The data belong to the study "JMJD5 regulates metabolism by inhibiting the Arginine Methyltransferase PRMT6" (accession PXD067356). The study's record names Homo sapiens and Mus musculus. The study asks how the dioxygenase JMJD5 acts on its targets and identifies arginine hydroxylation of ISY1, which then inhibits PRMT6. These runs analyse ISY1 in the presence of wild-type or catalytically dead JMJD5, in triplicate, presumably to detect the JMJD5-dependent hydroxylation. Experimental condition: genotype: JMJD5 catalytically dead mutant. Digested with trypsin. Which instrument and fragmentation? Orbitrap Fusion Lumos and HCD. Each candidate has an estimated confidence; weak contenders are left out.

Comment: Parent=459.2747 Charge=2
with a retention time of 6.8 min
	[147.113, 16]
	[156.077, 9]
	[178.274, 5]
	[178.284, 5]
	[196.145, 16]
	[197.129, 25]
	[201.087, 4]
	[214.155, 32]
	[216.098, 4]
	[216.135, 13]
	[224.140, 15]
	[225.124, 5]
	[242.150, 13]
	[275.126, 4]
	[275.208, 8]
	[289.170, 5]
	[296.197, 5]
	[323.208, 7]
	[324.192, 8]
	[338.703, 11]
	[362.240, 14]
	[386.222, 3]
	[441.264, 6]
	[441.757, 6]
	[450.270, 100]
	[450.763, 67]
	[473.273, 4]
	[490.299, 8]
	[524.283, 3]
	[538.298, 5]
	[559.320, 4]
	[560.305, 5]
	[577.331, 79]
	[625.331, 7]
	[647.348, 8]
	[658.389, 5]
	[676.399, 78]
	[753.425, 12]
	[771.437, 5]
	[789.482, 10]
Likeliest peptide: QLVSQSKK (0.99)
PTMs: none; Chemical formula: C39H72N12O13; Precursor mass error: +0.7 ppm; Protein match: E3 UFM1-protein ligase 1 (UFL1, O94874); Protein's organism: Homo sapiens; Precursor neutral mass: 916.535 Da
Annotation:
- y1, 147.113
- y2, 275.208
- y3, 362.240
- y4, 490.299
- y5, 577.331
- y5²⁺, 289.170
- y6, 676.399
- y6²⁺, 338.703
- y7, 789.482
- b2, 242.150
- b7, 771.437
- b7²⁺, 386.222
- y4-NH3, 473.273
- y5-H2O, 559.320
- y5-NH3, 560.305
- y6-H2O, 658.389
- b2-H2O, 224.140
- b2-NH3, 225.124
- b3-H2O, 323.208
- b3-NH3, 324.192
- b5-H2O, 538.298
- b6-H2O, 625.331
- b7-H2O, 753.425
- a2, 214.155
- precursor-H2O²⁺, 450.270
- precursor-NH3²⁺, 450.763
- SQ internal, 216.098
- SK internal, 216.135